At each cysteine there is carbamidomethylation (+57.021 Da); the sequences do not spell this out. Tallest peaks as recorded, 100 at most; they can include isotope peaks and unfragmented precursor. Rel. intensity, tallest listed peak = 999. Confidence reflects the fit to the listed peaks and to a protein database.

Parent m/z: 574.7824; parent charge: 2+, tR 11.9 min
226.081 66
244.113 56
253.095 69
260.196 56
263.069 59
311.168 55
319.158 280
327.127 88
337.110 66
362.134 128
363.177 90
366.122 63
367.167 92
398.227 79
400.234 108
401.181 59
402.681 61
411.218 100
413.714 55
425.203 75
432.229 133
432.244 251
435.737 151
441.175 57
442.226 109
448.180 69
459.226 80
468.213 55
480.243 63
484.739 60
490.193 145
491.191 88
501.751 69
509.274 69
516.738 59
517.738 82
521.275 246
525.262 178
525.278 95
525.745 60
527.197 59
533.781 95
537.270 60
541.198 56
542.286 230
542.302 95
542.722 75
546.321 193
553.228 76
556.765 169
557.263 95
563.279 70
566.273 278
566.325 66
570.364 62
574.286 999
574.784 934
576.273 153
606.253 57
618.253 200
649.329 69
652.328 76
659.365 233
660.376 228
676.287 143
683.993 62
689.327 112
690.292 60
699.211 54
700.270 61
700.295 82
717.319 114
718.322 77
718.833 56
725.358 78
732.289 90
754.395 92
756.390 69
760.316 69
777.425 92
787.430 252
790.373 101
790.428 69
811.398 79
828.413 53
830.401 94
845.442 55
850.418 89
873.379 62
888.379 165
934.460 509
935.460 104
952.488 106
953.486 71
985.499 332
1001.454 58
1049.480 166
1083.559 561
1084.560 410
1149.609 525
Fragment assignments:
y3+	319.158
b3+	362.134
y4+	432.244
y8-NH3++	459.226
b4+	490.193
y9-NH3++	516.738
prec-NH3++	566.273
prec++	574.784
y6+	659.365
a6+	689.327
b6-NH3+	700.295
b6+	717.319
b6+ 13C	718.322
y7+	787.430
b7+	830.401
y8+	934.460
y8+ 13C	935.460
y9+	1049.480
Call: VDM[Oxidation]QNILGDK
Chance of being right: 99%
Modified residues: oxidation on M3 | Precursor mass error: -3.5 ppm | Explained intensity: 29% | Bonds covered: 6 of 9 | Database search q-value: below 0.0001 | Species: Akkermansia muciniphila | Neutral mass: 1147.550 Da | Order taken from the database: N5-I6, G8-K10

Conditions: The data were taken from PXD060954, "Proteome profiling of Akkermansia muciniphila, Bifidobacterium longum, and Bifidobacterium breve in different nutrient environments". Sampled organism(s): Akkermansia muciniphila ATCC BAA-835. Sample details: strain: ATCC BAA-835; treatment: monoculture; medium: BHI base medium; material: cell pellet; time: 24 h. Proteolytic enzyme: trypsin. These spectra were measured on timsTOF Pro.